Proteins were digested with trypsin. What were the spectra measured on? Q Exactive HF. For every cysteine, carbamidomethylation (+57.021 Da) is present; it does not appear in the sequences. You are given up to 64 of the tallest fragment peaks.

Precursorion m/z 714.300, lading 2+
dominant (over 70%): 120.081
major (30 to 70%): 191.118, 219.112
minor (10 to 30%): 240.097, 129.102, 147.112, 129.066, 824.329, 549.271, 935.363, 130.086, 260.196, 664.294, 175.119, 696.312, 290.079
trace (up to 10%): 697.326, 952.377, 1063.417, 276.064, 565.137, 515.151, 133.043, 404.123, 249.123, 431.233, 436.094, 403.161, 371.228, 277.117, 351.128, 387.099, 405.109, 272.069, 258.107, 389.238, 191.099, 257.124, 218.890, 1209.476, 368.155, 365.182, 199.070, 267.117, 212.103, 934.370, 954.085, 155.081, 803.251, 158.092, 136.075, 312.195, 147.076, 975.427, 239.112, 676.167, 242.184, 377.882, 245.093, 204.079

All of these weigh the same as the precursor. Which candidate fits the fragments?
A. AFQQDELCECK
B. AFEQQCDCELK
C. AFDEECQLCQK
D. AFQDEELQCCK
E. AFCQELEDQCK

Option B.

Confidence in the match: 0.99
Fragment assignments:
imm F 120.081
y1-H2O 129.102
y1-NH3 130.086
imm C(cam) 133.043
y1 147.112
a2 191.118
b2 219.112
int. EQ-H2O 240.097
y2-H2O 242.184
int. FE-CO 249.123
int. QQ 257.124
int. EQ 258.107
y2 260.196
int. CE-H2O 272.069
int. CD 276.064
int. FE 277.117
int. CE 290.079
y3-H2O 371.228
int. DCE-H2O 387.099
y3 389.238
int. CEL 403.161
int. QCD 404.123
int. DCE 405.109
int. CDC 436.094
y4 549.271
int. CDCE 565.137
y5 664.294
y6 824.329
y7-H2O 934.370
y7-NH3 935.363
y7 952.377
y8-NH3 1063.417
y9 1209.476